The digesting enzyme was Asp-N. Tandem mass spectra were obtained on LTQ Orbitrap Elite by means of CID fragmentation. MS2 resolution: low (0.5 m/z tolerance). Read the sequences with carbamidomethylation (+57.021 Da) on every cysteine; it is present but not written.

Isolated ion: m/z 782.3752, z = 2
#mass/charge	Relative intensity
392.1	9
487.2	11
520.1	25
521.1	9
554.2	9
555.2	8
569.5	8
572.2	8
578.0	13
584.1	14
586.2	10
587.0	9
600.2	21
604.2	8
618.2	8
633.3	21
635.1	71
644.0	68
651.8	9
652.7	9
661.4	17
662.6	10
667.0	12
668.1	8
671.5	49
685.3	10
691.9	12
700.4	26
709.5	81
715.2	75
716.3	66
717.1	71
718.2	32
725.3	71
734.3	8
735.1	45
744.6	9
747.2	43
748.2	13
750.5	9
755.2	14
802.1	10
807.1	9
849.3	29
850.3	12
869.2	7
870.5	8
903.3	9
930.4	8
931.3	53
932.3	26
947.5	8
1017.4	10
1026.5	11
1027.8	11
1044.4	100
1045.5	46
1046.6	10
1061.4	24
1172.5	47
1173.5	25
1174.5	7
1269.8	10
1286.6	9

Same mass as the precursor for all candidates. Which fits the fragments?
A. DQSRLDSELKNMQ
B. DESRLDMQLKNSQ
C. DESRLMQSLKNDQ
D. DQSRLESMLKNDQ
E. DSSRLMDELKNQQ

A, which is DQSRLDSELKNMQ. Ion matches (b and y): 16 for A, 4 for B, 4 for C, 7 for D and 2 for E.

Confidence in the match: almost certain
Labelled peaks: 1044.4 = b9, 709.5 = b12(2+), 715.2 = b6, 725.3 = y12(2+), 644.0 = b11(2+), 931.3 = b8, 1172.5 = b10, 1045.5 = b9+i, 849.3 = y7, 932.3 = b8+i, 1173.5 = b10+i, 520.1 = y4, 600.2 = b5, 633.3 = y5, 850.3 = y7+i, 487.2 = b4, 802.1 = b7, 521.1 = y4+i, 392.1 = y3, 1286.6 = b11, 903.3 = a8, 572.2 = a5